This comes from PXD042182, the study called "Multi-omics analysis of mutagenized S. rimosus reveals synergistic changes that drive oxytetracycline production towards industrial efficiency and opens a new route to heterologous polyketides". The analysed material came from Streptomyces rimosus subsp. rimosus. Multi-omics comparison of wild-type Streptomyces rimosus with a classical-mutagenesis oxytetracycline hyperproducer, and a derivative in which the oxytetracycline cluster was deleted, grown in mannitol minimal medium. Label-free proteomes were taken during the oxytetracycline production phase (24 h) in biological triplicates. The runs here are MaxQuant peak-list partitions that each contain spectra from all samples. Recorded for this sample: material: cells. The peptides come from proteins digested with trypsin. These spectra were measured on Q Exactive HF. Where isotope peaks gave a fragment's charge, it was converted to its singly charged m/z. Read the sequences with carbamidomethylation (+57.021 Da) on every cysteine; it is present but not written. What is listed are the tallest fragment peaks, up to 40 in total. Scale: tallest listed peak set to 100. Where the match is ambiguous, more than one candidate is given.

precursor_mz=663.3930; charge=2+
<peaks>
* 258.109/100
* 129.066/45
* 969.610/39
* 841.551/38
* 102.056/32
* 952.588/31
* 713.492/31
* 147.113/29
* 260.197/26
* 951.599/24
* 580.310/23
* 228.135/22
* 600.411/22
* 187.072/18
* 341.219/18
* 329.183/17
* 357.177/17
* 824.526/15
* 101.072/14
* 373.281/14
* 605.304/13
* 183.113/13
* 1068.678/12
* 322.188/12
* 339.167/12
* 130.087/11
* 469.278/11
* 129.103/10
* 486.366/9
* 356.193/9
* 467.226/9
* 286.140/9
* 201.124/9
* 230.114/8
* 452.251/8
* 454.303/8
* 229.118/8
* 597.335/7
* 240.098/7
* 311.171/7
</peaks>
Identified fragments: 147.113 [y1], 260.197 [y2], 373.281 [y3], 486.366 [y4], 600.411 [y5], 713.492 [y6], 841.551 [y7], 969.610 [y8], 1068.678 [y9], 129.066 [b2], 258.109 [b3], 357.177 [b4], 129.103 [y1-H2O], 130.087 [y1-NH3], 824.526 [y7-NH3], 952.588 [y8-NH3], 240.098 [b3-H2O], 339.167 [b4-H2O], 467.226 [b5-H2O], 101.072 [a2], 230.114 [a3], 329.183 [a4], 187.072 [GE internal], 201.124 [EV-CO internal], 228.135 [VQ internal], 229.118 [EV internal], 286.140 [GEV internal], 341.219 [LNL internal], 356.193 [VQQ internal], 454.303 [LNLI internal], 469.278 [VQQL internal], 102.056 [imm(E)]
Peptide: AGEVQQLNLIIK
Assignment confidence: confident
Modified residues: none
Monoisotopic mass: 1324.7715 Da
Precursor mass error: -0.0 ppm
Matched intensity: 86%
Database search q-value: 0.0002
Taxon: Streptomyces rimosus
Observed mass: 1324.771 Da
Order taken from the database: A1-G2